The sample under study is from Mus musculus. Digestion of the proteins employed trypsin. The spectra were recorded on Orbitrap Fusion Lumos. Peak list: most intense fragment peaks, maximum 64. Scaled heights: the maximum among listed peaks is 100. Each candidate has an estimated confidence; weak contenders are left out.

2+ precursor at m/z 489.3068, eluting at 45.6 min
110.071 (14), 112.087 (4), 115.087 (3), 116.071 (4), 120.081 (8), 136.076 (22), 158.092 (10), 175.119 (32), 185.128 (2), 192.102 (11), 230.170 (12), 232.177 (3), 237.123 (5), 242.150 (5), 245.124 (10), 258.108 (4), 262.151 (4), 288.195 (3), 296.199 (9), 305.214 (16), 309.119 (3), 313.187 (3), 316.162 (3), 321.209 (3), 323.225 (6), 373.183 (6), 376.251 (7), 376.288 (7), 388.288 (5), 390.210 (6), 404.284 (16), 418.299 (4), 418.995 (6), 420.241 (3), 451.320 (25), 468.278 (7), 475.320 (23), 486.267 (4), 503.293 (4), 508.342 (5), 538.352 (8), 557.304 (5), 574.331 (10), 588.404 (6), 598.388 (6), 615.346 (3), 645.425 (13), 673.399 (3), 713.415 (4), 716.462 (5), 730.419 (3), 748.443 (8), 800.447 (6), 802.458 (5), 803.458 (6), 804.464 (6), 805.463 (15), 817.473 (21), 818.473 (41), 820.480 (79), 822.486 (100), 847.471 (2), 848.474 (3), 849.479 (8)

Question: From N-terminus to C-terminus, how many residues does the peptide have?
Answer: A total of 7 residues.

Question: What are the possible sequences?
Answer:
  (+304.21)-VAIGASR (99%)

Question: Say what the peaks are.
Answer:
175.119,y1
262.151,y2
390.210,y4
503.293,y5
574.331,y6
404.284,b1
475.320,b2
588.404,b3
645.425,b4
716.462,b5
158.092,y1-NH3
245.124,y2-NH3
316.162,y3-NH3
373.183,y4-NH3
486.267,y5-NH3
557.304,y6-NH3
376.288,a1
242.150,internal-AIG
313.187,internal-AIGA
112.087,immonium R-NH3
305.214,cleaved tag

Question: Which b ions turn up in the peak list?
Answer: b1, b2, b3, b4 and b5.